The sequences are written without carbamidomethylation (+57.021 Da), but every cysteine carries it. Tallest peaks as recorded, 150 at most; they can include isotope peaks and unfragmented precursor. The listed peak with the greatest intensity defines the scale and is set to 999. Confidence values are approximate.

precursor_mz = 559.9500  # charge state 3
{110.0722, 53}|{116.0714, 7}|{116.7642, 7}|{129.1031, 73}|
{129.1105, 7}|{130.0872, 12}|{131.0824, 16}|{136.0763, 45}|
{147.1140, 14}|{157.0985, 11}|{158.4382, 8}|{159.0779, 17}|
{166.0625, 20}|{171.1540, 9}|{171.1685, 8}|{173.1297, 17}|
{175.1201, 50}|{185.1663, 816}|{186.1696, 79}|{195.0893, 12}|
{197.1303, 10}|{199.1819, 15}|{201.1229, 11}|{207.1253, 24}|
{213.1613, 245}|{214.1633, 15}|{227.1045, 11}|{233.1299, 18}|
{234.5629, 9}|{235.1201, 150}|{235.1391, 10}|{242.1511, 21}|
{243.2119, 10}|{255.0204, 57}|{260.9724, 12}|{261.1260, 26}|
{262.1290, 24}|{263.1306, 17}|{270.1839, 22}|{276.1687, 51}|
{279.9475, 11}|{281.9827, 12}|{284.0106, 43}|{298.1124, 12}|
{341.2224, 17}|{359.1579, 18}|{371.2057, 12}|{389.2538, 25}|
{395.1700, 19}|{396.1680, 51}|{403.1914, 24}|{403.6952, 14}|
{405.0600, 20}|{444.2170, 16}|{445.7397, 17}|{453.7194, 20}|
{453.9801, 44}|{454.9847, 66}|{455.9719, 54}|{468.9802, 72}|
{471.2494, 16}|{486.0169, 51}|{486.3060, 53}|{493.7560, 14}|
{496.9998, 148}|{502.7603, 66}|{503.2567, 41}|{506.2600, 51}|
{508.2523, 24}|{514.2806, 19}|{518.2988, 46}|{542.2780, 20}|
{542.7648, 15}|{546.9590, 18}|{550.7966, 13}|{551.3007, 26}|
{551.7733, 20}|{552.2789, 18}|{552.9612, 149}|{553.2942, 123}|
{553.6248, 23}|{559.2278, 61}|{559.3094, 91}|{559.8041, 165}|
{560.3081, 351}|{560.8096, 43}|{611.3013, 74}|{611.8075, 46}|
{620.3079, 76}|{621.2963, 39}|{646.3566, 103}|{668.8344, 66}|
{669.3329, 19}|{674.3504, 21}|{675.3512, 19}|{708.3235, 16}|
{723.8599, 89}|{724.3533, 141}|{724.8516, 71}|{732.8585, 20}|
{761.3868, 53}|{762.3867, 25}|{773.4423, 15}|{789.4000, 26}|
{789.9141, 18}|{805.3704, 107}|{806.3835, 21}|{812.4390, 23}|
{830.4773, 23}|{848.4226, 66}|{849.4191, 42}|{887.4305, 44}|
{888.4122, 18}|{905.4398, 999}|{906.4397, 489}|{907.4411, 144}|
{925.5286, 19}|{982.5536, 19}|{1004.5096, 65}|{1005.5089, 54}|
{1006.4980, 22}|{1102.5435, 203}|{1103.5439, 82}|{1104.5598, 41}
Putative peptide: VLQPHPVTPSDTETR selected as M+1
Chance of being right: 0.90
Modifications: none
Calculated mass: 1675.8529 Da
Share of listed intensity explained: 37%
Cleavages seen: 12 of 14
Source protein: Gem-associated protein 4 (GEMIN4, P57678)
Order not shown by the fragments: P6-V7, T12-E13
Peak annotations:
  185.1663 a2
  213.1613 b2
  1102.5435 y10
  235.1201 internal PH
  724.3533 y13-NH3^2+
  805.3704 y7
  723.8599 y13-H2O^2+
  1103.5439 y10 isotope
  186.1696 a2 isotope
  620.3079 y11^2+
  611.3013 y11-H2O^2+
  724.8516 y13-NH3^2+ isotope
  668.8344 y12^2+
  110.0722 immonium H
  506.2600 y4
  276.1687 y2
  175.1201 y1
  611.8075 y11-H2O^2+ isotope
  621.2963 y5
  789.4000 y14^2+
  403.1914 y7^2+
  207.1253 internal PH-CO
  242.1511 internal LQ
  732.8585 y13^2+
  453.7194 y8^2+
  551.7733 y10^2+
  669.3329 y12^2+ isotope
  552.2789 y10^2+ isotope
  888.4122 y8-H2O
  173.1297 internal VT-CO
  341.2224 b3
  708.3235 y6
  214.1633 b2 isotope
  542.7648 y10-H2O^2+
  403.6952 y7^2+ isotope
  201.1229 internal VT
  197.1303 internal PV

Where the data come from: Sampled organism(s): Homo sapiens. Proteins were proteolysed with trypsin. Fragmented using HCD.